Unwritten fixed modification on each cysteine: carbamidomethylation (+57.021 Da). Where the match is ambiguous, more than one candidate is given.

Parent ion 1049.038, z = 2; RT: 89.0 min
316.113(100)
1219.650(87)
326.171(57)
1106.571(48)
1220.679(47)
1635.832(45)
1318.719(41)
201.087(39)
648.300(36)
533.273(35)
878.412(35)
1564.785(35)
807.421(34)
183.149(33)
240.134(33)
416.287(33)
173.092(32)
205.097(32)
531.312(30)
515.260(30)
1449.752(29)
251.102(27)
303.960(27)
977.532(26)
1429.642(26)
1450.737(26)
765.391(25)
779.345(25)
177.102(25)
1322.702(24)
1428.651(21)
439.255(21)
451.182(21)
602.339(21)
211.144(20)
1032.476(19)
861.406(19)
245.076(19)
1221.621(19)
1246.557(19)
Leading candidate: GFEKADMVIEAVFEDLGVK - 90%
Mods: none
Formula: C95H149N21O30S
Theoretical neutral mass: 2096.0500 Da
Explained intensity: 54%
Backbone bonds with an ion: 11 of 18
Residues the ladder does not order: G1-F2, E3-K4, A11-V12, F13-E14, L16-K19
Ion assignments:
| m/z | ion |
|---|---|
| 416.287 | y4 |
| 531.312 | y5 |
| 807.421 | y7 |
| 977.532 | y9 |
| 1106.571 | y10 |
| 1219.650 | y11 |
| 1318.719 | y12 |
| 1449.752 | y13 |
| 1564.785 | y14 |
| 1635.832 | y15 |
| 205.097 | b2 |
| 533.273 | b5 |
| 648.300 | b6 |
| 779.345 | b7 |
| 878.412 | b8 |
| 515.260 | b5-H2O |
| 177.102 | a2 |
| 173.092 | internal-EA-CO |
| 201.087 | internal-EA |
| 245.076 | internal-ED |

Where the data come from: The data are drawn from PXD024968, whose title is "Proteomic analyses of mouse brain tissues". The sample was prepared from Mus musculus. The peptides result from digestion with trypsin. The peptide ions were fragmented by HCD; the mass spectrometer was Q Exactive HF.